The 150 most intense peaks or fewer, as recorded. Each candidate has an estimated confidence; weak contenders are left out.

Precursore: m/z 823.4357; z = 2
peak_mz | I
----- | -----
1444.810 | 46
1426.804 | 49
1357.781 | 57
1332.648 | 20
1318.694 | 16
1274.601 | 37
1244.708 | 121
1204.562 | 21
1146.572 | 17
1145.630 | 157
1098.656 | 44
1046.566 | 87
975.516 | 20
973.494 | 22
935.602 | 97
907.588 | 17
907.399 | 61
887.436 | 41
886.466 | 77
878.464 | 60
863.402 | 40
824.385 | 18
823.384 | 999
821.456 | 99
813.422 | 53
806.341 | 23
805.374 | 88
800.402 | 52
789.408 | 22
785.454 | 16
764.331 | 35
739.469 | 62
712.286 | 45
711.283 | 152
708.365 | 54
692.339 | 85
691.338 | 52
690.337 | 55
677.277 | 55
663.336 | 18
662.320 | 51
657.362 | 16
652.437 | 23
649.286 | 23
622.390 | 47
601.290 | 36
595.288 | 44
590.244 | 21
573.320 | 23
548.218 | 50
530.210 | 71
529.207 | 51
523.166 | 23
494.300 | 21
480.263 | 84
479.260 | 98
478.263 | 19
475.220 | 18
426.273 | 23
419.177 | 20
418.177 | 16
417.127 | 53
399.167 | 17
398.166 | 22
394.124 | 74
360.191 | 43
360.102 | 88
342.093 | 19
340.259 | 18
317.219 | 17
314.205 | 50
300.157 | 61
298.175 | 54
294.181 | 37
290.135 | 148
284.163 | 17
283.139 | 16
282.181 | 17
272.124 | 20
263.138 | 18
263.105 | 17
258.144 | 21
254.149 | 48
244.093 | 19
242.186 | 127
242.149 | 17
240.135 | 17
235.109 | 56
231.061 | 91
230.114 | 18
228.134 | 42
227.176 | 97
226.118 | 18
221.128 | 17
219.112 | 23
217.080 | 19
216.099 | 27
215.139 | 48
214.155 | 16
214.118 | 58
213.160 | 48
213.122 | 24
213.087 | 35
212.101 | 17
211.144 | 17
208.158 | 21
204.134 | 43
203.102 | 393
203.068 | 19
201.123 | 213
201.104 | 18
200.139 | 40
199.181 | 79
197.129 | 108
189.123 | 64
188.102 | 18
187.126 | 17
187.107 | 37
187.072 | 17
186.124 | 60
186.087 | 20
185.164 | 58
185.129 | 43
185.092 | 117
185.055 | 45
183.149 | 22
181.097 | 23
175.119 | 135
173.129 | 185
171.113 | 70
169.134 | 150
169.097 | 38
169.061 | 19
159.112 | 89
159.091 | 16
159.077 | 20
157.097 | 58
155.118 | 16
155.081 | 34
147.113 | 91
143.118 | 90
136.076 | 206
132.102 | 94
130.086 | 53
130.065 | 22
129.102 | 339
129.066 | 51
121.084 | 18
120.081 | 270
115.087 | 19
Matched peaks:
132.102,y1
136.076,imm. Y
171.113,y2-H2O
173.129,a2
189.123,y2
201.123,b2
298.175,internal PLS
300.157,y3-H2O
314.205,b3
342.093,internal N[Deamidated]DE-H2O
360.102,internal N[Deamidated]DE
360.191,internal PVY
394.124,internal YN[Deamidated]D
417.127,internal N[Deamidated]DEG
426.273,internal KPLS
475.220,internal PVYN[Deamidated]
494.300,internal PLSPV
523.166,internal YN[Deamidated]DE
530.210,y5-H2O
548.218,y5
590.244,internal PVYN[Deamidated]D
652.437,b6
657.362,internal PLSPVY
711.283,y6
712.286,y6 iso1
739.469,b7
907.399,y8
1098.656,b10
1204.562,y11
Call: SILKPLSPVYN[Deamidated]DEGL
Confidence: 98%
Mods: deamidation on N11
Matched intensity: 21%
Bonds covered: 9 of 14
Protein match: Ubiquinol-cytochrome c reductase complex assembly factor 1 (LOC100226846, A0A674GLC0)
Observed mass: 1644.857 Da
Residues the ladder does not order: S1-I2, P5-L6, P8-V9, N11-E13

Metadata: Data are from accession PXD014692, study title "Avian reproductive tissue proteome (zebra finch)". The biological source of the sample is Taeniopygia guttata. Protein digestion was performed with trypsin. Spectra from Q Exactive, fragmentation method HCD.